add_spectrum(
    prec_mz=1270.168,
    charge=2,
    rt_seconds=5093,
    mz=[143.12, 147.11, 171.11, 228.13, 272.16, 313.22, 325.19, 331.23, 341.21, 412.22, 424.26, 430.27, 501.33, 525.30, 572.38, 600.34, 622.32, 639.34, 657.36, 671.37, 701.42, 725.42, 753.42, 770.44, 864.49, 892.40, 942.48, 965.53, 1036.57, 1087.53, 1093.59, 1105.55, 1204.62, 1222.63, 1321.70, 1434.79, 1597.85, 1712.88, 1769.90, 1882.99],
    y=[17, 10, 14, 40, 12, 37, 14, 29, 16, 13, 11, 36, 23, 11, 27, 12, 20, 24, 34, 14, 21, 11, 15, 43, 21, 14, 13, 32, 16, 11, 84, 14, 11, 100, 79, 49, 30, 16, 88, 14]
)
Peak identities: 147.11 [y1 +K] | 331.23 [y3 +AL] | 572.38 [y6 +AAV] | 701.42 [y7 +E] | 864.49 [y8 +Y] | 965.53 [y9 +T] | 1036.57 [y10 +A] | 1093.59 [y11 +G] | 1222.63 [y12 +E] | 1321.70 [y13 +V] | 1434.79 [y14 +L] | 1597.85 [y15 +Y] | 1712.88 [y16 +D] | 1769.90 [y17 +G] | 1882.99 [y18 +I] | 171.11 [b2 +VA] | 228.13 [b3 +G] | 657.36 [b7] | 770.44 [b8 +I] | 942.48 [b10 +GD] | 1105.55 [b11 +Y] | 1204.62 [y12-H2O] | 424.26 [b5-H2O] | 525.30 [b6-H2O] | 639.34 [b7-H2O] | 753.42 [b8-NH3] | 1087.53 [b11-H2O] | 143.12 [a2]
Possible peptides:
1. VAGITTNIGDYLVEGATYEAAVALK (confidence 99%)
Matched intensity: 80%; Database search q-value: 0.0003; Precursor neutral mass: 2538.321 Da

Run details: Digestion enzyme: trypsin.